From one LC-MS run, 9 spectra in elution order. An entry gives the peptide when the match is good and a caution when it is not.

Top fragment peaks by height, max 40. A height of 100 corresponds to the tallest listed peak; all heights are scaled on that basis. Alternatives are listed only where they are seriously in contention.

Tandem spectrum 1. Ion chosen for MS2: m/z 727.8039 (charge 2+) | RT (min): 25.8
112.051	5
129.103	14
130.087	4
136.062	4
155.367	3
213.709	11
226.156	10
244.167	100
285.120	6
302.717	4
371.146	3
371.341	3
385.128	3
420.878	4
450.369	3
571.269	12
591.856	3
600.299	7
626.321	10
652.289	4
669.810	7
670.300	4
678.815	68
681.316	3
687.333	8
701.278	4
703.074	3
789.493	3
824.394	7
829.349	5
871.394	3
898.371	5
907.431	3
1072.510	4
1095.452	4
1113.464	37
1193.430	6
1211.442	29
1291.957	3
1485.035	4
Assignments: y2 +PK (244.167), y6 (600.299), y7 +S (687.333), y8 +H (824.394), y10 +FT (1072.510), b11 (1211.442), y1-H2O (129.103), y1-NH3 (130.087), y2-H2O (226.156), y9-H2O (907.431), y11-H3PO4^2+ (571.269), b3-H3PO4 (285.120), b6-H3PO4 (670.300), b11-H3PO4 (1113.464), b11-H2O (1193.430), precursor-H3PO4^2+ (678.815)
Candidates:
* SQS[Phospho]FTHSPSGDPK	moderate
* S[Phospho]QSFTHSPSGDPK	very weak
Too few site-determining ions to place the modification firmly.
Protein's organism: Homo sapiens

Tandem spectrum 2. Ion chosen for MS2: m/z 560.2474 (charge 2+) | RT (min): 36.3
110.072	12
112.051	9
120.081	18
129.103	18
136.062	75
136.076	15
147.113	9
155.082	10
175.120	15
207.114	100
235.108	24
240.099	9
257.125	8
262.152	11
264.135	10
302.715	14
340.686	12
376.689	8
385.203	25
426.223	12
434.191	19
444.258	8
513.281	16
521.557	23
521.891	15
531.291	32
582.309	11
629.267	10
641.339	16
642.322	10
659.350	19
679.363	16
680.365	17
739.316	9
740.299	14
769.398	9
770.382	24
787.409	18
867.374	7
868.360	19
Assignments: y1 +R (175.120), y2 +S (262.152), y5 +SS[Phospho]L (629.267), b2 +SF (235.108), y4-H3PO4 (444.258), y5-H3PO4 (531.291), y6-H3PO4 (659.350), y6-H2O (739.316), y6-NH3 (740.299), y7-H3PO4 (787.409), y7-H2O (867.374), y7-NH3 (868.360), y7-H2O^2+ (434.191), a2 (207.114), QQ internal (257.125), immonium F (120.081)
Candidates:
* SFQQSS[Phospho]LSR	strong
* SFQQSSLS[Phospho]R	very weak
Too few site-determining ions to place the modification firmly.
Formula: C43H71N14O19P
Precursor error: +4.0 ppm
Cleavages seen: 4 of 8
Protein's organism: Homo sapiens

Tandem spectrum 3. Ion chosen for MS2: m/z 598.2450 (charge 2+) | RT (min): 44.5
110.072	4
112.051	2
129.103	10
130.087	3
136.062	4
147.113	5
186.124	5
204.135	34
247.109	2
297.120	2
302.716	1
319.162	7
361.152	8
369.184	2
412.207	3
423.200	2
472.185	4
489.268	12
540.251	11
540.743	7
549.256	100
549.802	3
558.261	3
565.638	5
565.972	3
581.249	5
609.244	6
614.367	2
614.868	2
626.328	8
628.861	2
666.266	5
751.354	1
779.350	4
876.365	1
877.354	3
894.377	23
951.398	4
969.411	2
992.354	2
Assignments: y1 +K (147.113), y2 +G (204.135), y3 +D (319.162), y5 +GL (489.268), y6 +H (626.328), b8 (992.354), y1-H2O (129.103), y1-NH3 (130.087), y2-H2O (186.124), y7-NH3^2+ (369.184), y8-H3PO4^2+ (412.207), b4-H3PO4 (472.185), b5-H3PO4 (609.244), b6-H3PO4 (666.266), b7-H3PO4 (779.350), b8-H3PO4 (894.377), b9-H3PO4 (951.398), a2 (247.109), precursor-H3PO4^2+ (549.256), HGLD internal (423.200), immonium H (110.072)
Candidates:
* [Gln->pyro-Glu]-QYS[Phospho]QHGLDGK	very strong
Formula: C48H71N14O20P
Precursor error: +4.0 ppm
Cleavages seen: 5 of 9
Protein's organism: Homo sapiens

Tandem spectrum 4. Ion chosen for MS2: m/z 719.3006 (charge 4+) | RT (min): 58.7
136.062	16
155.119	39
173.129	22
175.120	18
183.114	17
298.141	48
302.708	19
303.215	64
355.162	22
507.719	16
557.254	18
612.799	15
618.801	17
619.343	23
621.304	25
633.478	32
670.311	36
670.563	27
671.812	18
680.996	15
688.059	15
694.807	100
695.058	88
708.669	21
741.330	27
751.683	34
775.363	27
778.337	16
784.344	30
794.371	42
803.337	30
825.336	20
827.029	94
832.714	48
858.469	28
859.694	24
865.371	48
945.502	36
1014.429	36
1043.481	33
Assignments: y1 +R (175.120), y2 +K (303.215), y20^3+ (741.330), y21^3+ +E (784.344), y23^3+ +GA (827.029), y24^3+ +D (865.371), b2-H3PO4 (183.114), b3-H3PO4 (298.141), b4-H3PO4 (355.162), precursor-H3PO4^4+ (694.807), precursor-H3PO4^4+ M+1 (695.058)
Candidates:
* S[Phospho]LDGAEFSRPASVS[Phospho]ENHDAGPDGDKR	very weak
* S[Phospho]LDGAEFSRPAS[Phospho]VSENHDAGPDGDKR	very weak
* S[Phospho]LDGAEFS[Phospho]RPASVSENHDAGPDGDKR	very weak
Too few site-determining ions to place the modification firmly.
Protein's organism: Homo sapiens

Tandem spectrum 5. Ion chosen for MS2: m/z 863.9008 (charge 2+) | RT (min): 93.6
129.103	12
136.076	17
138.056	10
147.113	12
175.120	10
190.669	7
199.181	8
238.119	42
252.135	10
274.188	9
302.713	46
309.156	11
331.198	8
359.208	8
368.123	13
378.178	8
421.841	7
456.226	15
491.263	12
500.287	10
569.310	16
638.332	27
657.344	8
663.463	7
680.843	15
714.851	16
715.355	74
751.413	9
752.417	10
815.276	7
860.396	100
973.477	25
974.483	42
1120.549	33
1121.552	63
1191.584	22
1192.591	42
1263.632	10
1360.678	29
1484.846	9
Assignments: y1 +K (147.113), y3 +PS (331.198), y8 (860.396), y9 +L (973.477), y10 +F (1120.549), y11 +A (1191.584), b3 +LSS[Phospho] (368.123), y1-H2O (129.103), y14-H3PO4^2+ (714.851), PAAFL internal (500.287)
Candidates:
* LSS[Phospho]PAAFLPAC[Carbamidomethyl]NSPSK	very strong
Formula: C72H116N19O26PS
Precursor error: +4.2 ppm
Cleavages seen: 7 of 15
Protein's organism: Homo sapiens

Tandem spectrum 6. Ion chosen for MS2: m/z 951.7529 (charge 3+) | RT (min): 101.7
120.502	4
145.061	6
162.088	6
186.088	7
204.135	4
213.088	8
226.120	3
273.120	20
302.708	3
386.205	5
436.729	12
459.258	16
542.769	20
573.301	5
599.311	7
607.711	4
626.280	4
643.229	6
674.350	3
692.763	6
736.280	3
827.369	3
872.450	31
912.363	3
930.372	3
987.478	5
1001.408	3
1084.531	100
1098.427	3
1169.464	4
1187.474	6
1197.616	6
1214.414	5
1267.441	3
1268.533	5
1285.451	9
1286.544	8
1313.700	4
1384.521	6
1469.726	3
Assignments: y2 +GK (204.135), y5 +PSA (459.258), y6 +N (573.301), y7 +T (674.350), y9 +PT (872.450), y9^2+ (436.729), y10 +D (987.478), y11 +P (1084.531), y11^2+ (542.769), y12 +L (1197.616), y12^2+ (599.311), y15 +SGQ (1469.726), b11 (1214.414), b12 +A (1285.451), b13 +V (1384.521), b9-H3PO4 (930.372), b10-H3PO4 (1001.408), b12-H3PO4 (1187.474), b12-H2O (1267.441), b13-H3PO4 (1286.544), SG internal (145.061), GQ internal (186.088), PD internal (213.088), SGQ internal (273.120), SGQL internal (386.205), PDPTTN internal (626.280)
Candidates:
* EEGS[Phospho]LSDTEADAVSGQLPDPTTNPSAGK	weak
* EEGSLS[Phospho]DTEADAVSGQLPDPTTNPSAGK	very weak
* EEGSLSDT[Phospho]EADAVSGQLPDPTTNPSAGK	very weak
Too few site-determining ions to place the modification firmly.
Protein's organism: Homo sapiens

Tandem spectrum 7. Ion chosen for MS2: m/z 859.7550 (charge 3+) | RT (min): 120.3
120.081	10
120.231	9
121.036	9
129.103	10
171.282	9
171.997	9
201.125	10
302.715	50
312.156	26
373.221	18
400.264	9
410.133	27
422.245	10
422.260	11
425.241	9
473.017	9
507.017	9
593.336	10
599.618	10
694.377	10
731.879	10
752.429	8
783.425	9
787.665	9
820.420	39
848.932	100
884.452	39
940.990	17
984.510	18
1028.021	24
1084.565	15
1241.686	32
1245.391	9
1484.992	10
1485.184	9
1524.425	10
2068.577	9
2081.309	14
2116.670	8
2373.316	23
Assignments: y3 +PTR (373.221), y12 (1241.686), y16^2+ (820.420), y17^2+ +G (848.932), y18^2+ +A (884.452), y19^2+ +L (940.990), y20^2+ +S (984.510), y21^2+ +S (1028.021), y22^2+ +L (1084.565), b3 +S[Phospho]LE (410.133), b3-H3PO4 (312.156), b4-H3PO4 (425.241), b8-H3PO4 (783.425), LS internal (201.125)
Candidates:
* S[Phospho]LELSSLAGPGEDPLSADSLGKPTR	strong
Formula: C106H178N29O43P
Precursor error: +2.4 ppm
Cleavages seen: 9 of 24
Protein's organism: Homo sapiens

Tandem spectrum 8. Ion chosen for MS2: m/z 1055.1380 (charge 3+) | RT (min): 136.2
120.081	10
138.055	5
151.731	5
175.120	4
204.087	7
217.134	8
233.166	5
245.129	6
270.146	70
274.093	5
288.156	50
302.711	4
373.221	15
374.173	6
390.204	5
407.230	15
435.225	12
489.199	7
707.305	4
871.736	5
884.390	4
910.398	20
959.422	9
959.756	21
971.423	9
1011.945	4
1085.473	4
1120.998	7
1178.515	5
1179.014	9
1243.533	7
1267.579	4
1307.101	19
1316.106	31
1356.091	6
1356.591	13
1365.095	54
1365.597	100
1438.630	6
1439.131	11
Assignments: y1 +R (175.120), y3 +PT (373.221), y8 (884.390), y9 +S (971.423), y19^2+ (1011.945), y20^2+ +F (1085.473), y21^2+ +A (1120.998), y22^2+ +D (1178.515), y25^2+ +PFE (1365.095), y26^2+ +F (1438.630), y26^3+ (959.422), b3 +SSL (288.156), b4 +F (435.225), y24-H3PO4^2+ (1267.579), y25-H3PO4^2+ (1316.106), y25-H2O^2+ (1356.091), y25-NH3^2+ (1356.591), b3-H2O (270.146), a4 (407.230), FP-CO internal (217.134), FP internal (245.129), PFE internal (374.173), PFED internal (489.199), PFEDAF internal (707.305), immonium F (120.081), y26^3+ M+1 (959.756), y22^2+ M+1 (1179.014), y25^2+ M+1 (1365.597), y26^2+ M+1 (1439.131)
Candidates:
* SSLFPFEDAFLDDSHGDQALSSGLSS[Phospho]PTR	weak
* SSLFPFEDAFLDDSHGDQALSSGLS[Phospho]SPTR	very weak
* SSLFPFEDAFLDDSHGDQALSS[Phospho]GLSSPTR	very weak
* SSLFPFEDAFLDDSHGDQALS[Phospho]SGLSSPTR	very weak
Too few site-determining ions to place the modification firmly.
Protein's organism: Homo sapiens

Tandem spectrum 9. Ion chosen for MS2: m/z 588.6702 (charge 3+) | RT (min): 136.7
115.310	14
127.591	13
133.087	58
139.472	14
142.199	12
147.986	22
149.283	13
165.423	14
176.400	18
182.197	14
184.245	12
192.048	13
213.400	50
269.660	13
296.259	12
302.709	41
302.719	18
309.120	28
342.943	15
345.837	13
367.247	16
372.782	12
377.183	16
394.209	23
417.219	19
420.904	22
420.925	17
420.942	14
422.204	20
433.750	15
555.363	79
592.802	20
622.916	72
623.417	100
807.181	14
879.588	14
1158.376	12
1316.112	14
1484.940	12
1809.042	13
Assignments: y5 (555.363), y11^2+ (622.916), b3-H3PO4 (309.120), b4-H3PO4 (422.204), PLR internal (367.247), y11^2+ M+1 (623.417)
Candidates:
* [Gln->pyro-Glu]-QQS[Phospho]LPLRPIIPLVAR	weak

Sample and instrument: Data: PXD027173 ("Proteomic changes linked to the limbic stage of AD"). Species: Homo sapiens. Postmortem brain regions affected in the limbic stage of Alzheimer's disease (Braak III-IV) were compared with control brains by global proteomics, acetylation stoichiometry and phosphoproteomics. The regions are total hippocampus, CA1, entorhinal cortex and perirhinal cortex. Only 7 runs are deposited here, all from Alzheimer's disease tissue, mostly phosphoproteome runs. Proteolysis was carried out with trypsin. How were the spectra acquired? On Q Exactive HF, using HCD.